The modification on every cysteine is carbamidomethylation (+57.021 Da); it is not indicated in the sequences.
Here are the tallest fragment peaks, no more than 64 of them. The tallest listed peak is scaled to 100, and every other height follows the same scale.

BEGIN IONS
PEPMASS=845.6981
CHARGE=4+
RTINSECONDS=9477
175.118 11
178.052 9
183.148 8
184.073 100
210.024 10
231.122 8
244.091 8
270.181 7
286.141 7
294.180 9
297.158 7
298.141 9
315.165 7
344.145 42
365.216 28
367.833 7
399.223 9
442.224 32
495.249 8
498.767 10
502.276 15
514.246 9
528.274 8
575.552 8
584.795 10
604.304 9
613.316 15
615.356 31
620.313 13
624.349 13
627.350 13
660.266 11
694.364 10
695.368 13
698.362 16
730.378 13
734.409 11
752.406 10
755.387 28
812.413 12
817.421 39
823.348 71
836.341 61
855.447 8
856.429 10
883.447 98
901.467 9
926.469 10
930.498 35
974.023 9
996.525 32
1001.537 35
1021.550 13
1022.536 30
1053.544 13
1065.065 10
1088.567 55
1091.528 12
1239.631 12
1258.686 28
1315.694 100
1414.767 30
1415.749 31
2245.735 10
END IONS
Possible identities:
#1 KHGSTIM[Oxidation]GAIGNAVGVIDDLVGGLSALSDLHAFK [very likely, 90%]
Modifications: oxidation on M7; Elemental formula: C148H243N41O47S; Calculated monoisotopic mass: 3378.7606 Da; Error: +0.8 ppm; Explained intensity: 38%; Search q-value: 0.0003; Observed mass: 3378.763 Da; Order not shown by the fragments: K1-I6, M7-V16, I17-L20, G23-L24, F33-K34
Assignments: [(270.181, "internal-GVI"), (294.180, "y2"), (315.165, "internal-GGLS"), (344.145, "internal-IDD"), (365.216, "y3"), (502.276, "y4"), (615.356, "y5"), (624.349, "b6"), (730.378, "y6"), (755.387, "b16^2"), (817.421, "y7"), (930.498, "y8"), (1001.537, "y9"), (1088.567, "y10"), (1258.686, "y12"), (1315.694, "y13"), (1414.767, "y14")]

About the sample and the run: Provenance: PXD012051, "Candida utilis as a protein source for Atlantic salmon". The sample material stems from Salmo salar. Atlantic salmon were fed a fishmeal control diet or diets with soybean meal and/or Candida utilis yeast to study distal intestine responses and plasma proteome changes. Plasma from four fish per diet (fishmeal, soybean meal, soybean meal plus 200 g/kg C. utilis, fishmeal plus 200 g/kg C. utilis) was sampled after 30 days of feeding and analysed by label-free proteomics. Sample conditions: material: blood plasma. Protein cleavage by trypsin. Tandem mass spectra were obtained on Q Exactive.